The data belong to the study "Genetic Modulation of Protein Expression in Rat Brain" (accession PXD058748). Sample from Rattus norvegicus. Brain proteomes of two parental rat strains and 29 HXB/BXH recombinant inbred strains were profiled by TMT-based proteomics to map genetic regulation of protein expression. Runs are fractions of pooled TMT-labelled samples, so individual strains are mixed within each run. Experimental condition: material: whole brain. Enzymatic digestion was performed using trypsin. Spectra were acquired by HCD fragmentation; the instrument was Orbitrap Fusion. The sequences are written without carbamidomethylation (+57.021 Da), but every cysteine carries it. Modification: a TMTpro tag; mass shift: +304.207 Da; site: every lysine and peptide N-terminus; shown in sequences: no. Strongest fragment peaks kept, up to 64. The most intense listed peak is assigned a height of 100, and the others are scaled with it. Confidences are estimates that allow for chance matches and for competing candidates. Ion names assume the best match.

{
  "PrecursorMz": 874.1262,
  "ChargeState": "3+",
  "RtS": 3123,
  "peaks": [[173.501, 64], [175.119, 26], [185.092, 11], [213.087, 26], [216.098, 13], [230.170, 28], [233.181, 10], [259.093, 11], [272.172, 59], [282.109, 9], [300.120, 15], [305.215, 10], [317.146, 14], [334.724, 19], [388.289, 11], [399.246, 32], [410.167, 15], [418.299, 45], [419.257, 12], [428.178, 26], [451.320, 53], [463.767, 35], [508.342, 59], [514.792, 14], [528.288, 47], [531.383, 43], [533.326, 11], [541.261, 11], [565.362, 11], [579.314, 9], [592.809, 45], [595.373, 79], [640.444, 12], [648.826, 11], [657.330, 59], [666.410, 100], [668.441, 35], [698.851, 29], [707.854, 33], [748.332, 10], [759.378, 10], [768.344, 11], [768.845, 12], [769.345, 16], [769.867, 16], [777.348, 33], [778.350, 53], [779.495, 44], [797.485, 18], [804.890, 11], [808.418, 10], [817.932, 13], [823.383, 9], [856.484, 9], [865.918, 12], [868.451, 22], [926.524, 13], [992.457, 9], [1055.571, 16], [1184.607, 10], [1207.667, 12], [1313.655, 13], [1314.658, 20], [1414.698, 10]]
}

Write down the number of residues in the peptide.
It has 18 residues.

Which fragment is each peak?
m/z 451.320: y1 +K
m/z 508.342: y2 +G
m/z 595.373: y3 +S
m/z 666.410: y4 +A
m/z 779.495: y5 +L
m/z 418.299: b1 +L
m/z 531.383: b2 +I
m/z 668.441: b3 +H
m/z 334.724: b3 2+
m/z 797.485: b4 +E
m/z 399.246: b4 2+
m/z 926.524: b5 +E
m/z 463.767: b5 2+
m/z 1055.571: b6 +E
m/z 528.288: b6 2+
m/z 1184.607: b7 +E
m/z 592.809: b7 2+
m/z 1313.655: b8 +E
m/z 657.330: b8 2+
m/z 1414.698: b9 +T
m/z 707.854: b9 2+
m/z 698.851: b9-H2O 2+
m/z 804.890: b11-H2O 2+
m/z 640.444: a3
m/z 868.451: prec-NH3 3+
m/z 185.092: int(PD-CO)
m/z 213.087: int(PD)
m/z 216.098: int(SQ)
m/z 259.093: int(EE)
m/z 282.109: int(PDS-H2O)
m/z 300.120: int(PDS)
m/z 428.178: int(PDSQ)
m/z 541.261: int(PDSQL)
m/z 305.215: cleaved tag
m/z 1314.658: b8 M+1

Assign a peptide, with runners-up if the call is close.
LIHEEEEETPDSQLASGK
How sure: 0.99

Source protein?
Sorting nexin 25 (Snx25, A0A8I5ZS17), residues 546 to 563.

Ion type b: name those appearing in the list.
b1, b2, b3, b4, b5, b6, b7, b8 and b9.